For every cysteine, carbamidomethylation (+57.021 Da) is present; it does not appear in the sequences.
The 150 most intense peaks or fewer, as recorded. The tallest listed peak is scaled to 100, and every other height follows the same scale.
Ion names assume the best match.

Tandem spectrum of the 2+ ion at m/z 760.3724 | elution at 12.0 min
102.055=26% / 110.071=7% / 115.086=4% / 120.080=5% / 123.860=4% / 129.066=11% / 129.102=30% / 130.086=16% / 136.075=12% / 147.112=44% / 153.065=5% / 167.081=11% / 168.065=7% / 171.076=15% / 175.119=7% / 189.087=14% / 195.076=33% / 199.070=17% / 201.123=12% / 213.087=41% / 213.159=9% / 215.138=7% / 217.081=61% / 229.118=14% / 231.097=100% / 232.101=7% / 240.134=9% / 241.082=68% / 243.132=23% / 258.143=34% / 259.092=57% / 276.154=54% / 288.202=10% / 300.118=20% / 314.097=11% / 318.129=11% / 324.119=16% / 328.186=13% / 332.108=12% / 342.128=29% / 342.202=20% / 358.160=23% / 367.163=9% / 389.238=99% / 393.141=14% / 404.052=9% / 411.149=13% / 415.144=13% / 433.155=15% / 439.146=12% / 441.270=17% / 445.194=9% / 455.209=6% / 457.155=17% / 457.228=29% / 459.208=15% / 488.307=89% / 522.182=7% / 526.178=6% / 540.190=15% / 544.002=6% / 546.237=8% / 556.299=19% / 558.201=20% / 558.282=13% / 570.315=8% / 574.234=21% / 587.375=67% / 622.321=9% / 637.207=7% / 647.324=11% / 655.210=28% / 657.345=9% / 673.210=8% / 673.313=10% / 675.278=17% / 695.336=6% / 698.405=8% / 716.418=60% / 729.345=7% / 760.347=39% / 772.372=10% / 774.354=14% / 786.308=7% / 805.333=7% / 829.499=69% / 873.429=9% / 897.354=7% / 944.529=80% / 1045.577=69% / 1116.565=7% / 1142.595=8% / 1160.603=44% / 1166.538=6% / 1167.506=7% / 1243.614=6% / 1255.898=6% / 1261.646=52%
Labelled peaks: y1+ +K 147.112, y2+ +E 276.154, y3+ +L 389.238, y4+ +V 488.307, y5+ +V 587.375, y6+ +E 716.418, y7+ +L 829.499, y8+ +D 944.529, y9+ +T 1045.577, y10+ +D 1160.603, y11+ +T 1261.646, b2+ +EE 259.092, y1-H2O+ 129.102, y1-NH3+ 130.086, y2-H2O+ 258.143, y6-H2O+ 698.405, y10-H2O+ 1142.595, y11-H2O++ 622.321, b2-H2O+ 241.082, b3-H2O+ 342.128, b4-H2O+ 457.155, b5-H2O+ 558.201, b7-H2O+ 786.308, a1+ 102.055, a2+ 231.097, internal-TD-CO 189.087, internal-TD-H2O 199.070, internal-DL-CO 201.123, internal-VL 213.159, internal-LE-CO 215.138, internal-TD 217.081, internal-DL 229.118, internal-LE 243.132, internal-TDT-H2O 300.118, internal-DTD-H2O 314.097, internal-TDT 318.129, internal-EVV 328.186, internal-DTD 332.108, internal-LEV 342.202, internal-DLE 358.160, internal-TDTD 433.155, internal-LEVV 441.270, internal-DTDL 445.194, internal-DLEV 457.228, internal-TDLE 459.208, a2+ isotope 232.101
Possible peptides: {"EETDTDLEVVLEK": "confident, 99%"}
Residues the ladder does not order: none

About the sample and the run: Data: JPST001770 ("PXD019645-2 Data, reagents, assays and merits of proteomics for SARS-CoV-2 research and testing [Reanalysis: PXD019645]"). Digestion of the proteins employed trypsin. These spectra were measured on Orbitrap Fusion Lumos.